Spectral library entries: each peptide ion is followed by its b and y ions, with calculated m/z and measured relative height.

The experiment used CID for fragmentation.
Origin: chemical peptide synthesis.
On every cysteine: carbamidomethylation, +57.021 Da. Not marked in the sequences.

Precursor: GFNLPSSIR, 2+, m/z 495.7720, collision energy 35
205.097[4.0] b2
319.140[14.0] b3
393.727[6.0] y7(2+)
432.224[54.0] b4
462.267[2.0] y4
529.277[1.0] b5
559.320[100.0] y5
672.404[9.0] y6
786.447[13.0] y7
816.425[1.0] b8

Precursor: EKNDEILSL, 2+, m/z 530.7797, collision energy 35
219.134[100.0] y2
332.218[43.5] y3
372.188[8.7] b3
445.302[39.1] y4
465.232[78.3] b8(2+)
466.258[8.7] y8(2+)
487.215[21.7] b4
574.345[4.3] y5
616.257[17.4] b5
729.341[30.4] b6
842.425[65.2] b7
929.457[21.7] b8

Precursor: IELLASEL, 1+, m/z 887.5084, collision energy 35
356.218[7.0] b3
419.214[2.0] y4
469.302[8.0] b4
532.298[11.0] y5
540.339[24.0] b5
627.371[20.0] b6
645.382[11.0] y6
756.414[100.0] b7
774.424[11.0] y7

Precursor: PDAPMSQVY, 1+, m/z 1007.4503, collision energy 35
381.177[2.0] b4
409.208[1.0] y3
496.240[1.0] y4
512.217[14.0] b5
599.249[8.0] b6
724.333[53.0] y6
727.308[34.0] b7
795.371[21.0] y7
826.376[100.0] b8

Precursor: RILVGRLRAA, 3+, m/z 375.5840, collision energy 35
161.092[9.1] y2
215.642[4.5] y4(2+)
270.192[22.7] b2
293.693[6.8] y5(2+)
317.193[22.7] y3
322.204[86.4] y6(2+)
348.237[40.9] b6(2+)
383.277[81.8] b3
404.779[6.8] b7(2+)
428.280[79.5] y8(2+)
430.277[54.5] y4
482.345[27.3] b4
484.822[100.0] y9(2+)
518.349[13.6] b9(2+)
539.366[65.9] b5

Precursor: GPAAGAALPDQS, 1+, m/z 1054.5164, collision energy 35
354.177[2.0] b5
425.214[5.0] b6
446.188[27.0] y4
496.251[16.0] b7
559.272[21.0] y5
609.336[100.0] b8
630.309[5.0] y6
701.346[1.0] y7
706.388[4.0] b9
758.368[5.0] y8
821.415[19.0] b10
829.405[8.0] y9
900.442[2.0] y10
949.474[42.0] b11

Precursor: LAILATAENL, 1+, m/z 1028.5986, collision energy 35
482.334[2.0] b5
547.272[6.0] y5
583.381[10.0] b6
618.309[2.0] y6
654.419[9.0] b7
731.393[8.0] y7
783.461[19.0] b8
844.477[8.0] y8
897.504[100.0] b9
915.515[8.0] y9

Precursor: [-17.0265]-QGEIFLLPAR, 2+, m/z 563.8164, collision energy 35
175.119[2.0] y1
343.209[100.0] y3
411.187[24.0] b4
415.268[1.0] y7(2+)
456.293[52.0] y4
479.790[1.0] y8(2+)
569.377[13.0] y5
671.340[62.0] b6
716.445[15.0] y6
784.424[86.0] b7

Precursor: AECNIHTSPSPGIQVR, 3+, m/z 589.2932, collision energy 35
201.087[6.0] b2
335.206[46.0] y6(2+)
361.118[3.0] b3
402.246[5.0] y3
413.679[1.0] b7(2+)
427.248[32.0] y8(2+)
457.195[14.0] b8(2+)
470.764[2.0] y9(2+)
475.161[1.0] b4
505.722[4.0] b9(2+)
515.330[5.0] y4
521.288[2.0] y10(2+)
549.238[34.0] b10(2+)
572.352[16.0] y5
626.275[4.0] b12(2+)
646.359[3.0] y12(2+)
669.404[54.0] y6
682.817[3.0] b13(2+)
703.381[7.0] y13(2+)
725.304[3.0] b6
746.846[2.0] b14(2+)
756.436[6.0] y7
783.396[100.0] y14(2+)
826.351[2.0] b7
847.918[1.0] y15(2+)
853.489[17.0] y8
913.383[18.0] b8
940.521[2.0] y9
1097.468[16.0] b10

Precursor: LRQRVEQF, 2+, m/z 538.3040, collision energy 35
166.086[2.3] y1
270.192[6.8] b2
277.680[22.7] b4(2+)
294.145[4.5] y2
327.214[4.5] b5(2+)
391.735[100.0] b6(2+)
398.251[2.3] b3
455.764[50.0] b7(2+)
481.762[4.5] y7(2+)
522.256[2.3] y4
554.352[2.3] b4
678.357[4.5] y5
782.463[2.3] b6
806.416[22.7] y6

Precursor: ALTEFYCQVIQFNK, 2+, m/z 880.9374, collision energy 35
261.156[8.0] y2
286.176[2.0] b3
408.224[50.0] y3
415.219[4.0] b4
518.766[21.0] y8(2+)
536.283[100.0] y4
562.287[10.0] b5
600.298[1.0] y9(2+)
649.367[73.0] y5
673.832[6.0] y10(2+)
725.350[15.0] b6
738.353[7.0] y11(2+)
748.435[24.0] y6
788.877[31.0] y12(2+)
845.419[1.0] y13(2+)
885.381[2.0] b7
1013.440[13.0] b8
1036.524[66.0] y8
1112.508[63.0] b9
1199.588[64.0] y9
1225.592[93.0] b10
1346.656[32.0] y10
1353.651[48.0] b11
1475.699[7.0] y11
1500.719[29.0] b12
1576.746[3.0] y12
1614.762[22.0] b13

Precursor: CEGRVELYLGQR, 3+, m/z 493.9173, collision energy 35
175.119[3.0] y1
237.145[8.0] y4(2+)
252.105[2.0] b4(2+)
290.081[8.0] b2
301.639[2.0] b5(2+)
303.178[4.0] y2
318.677[8.0] y5(2+)
360.199[100.0] y3
366.161[18.0] b6(2+)
375.219[4.0] y6(2+)
422.703[34.0] b7(2+)
439.740[2.0] y7(2+)
473.283[66.0] y4
503.203[5.0] b4
504.234[24.0] b8(2+)
560.776[28.0] b9(2+)
567.325[2.0] y9(2+)
589.287[4.0] b10(2+)
595.836[80.0] y10(2+)
602.271[5.0] b5
636.346[39.0] y5
653.316[2.0] b11(2+)
660.357[9.0] y11(2+)
731.314[14.0] b6
749.430[10.0] y6
844.398[23.0] b7
878.473[2.0] y7
1007.461[12.0] b8

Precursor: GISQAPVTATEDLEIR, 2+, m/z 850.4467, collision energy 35
288.203[2.0] y2
417.246[3.0] y3
457.241[12.0] b5
530.330[3.0] y4
622.330[3.0] y11(2+)
645.357[3.0] y5
653.362[5.0] b7
657.849[3.0] y12(2+)
721.878[2.0] y13(2+)
754.409[5.0] b8
765.394[15.0] y14(2+)
774.399[4.0] y6
825.446[6.0] b9
875.447[11.0] y7
926.494[2.0] b10
946.484[10.0] y8
1047.532[15.0] y9
1055.537[1.0] b11
1146.600[2.0] y10
1170.564[2.0] b12
1243.653[100.0] y11
1283.648[3.0] b13
1314.690[13.0] y12
1412.690[2.0] b14
1525.774[2.0] b15

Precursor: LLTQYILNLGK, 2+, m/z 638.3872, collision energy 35
204.134[11.1] y2
227.175[22.2] b2
317.218[14.8] y3
328.223[11.1] b3
431.261[59.3] y4
456.282[7.4] b4
525.303[70.4] y9(2+)
544.345[48.1] y5
581.845[7.4] y10(2+)
619.345[25.9] b5
657.429[51.9] y6
732.429[29.6] b6
820.493[77.8] y7
845.513[29.6] b7
948.551[33.3] y8
959.556[7.4] b8
1049.599[100.0] y9
1072.640[22.2] b9
1129.662[3.7] b10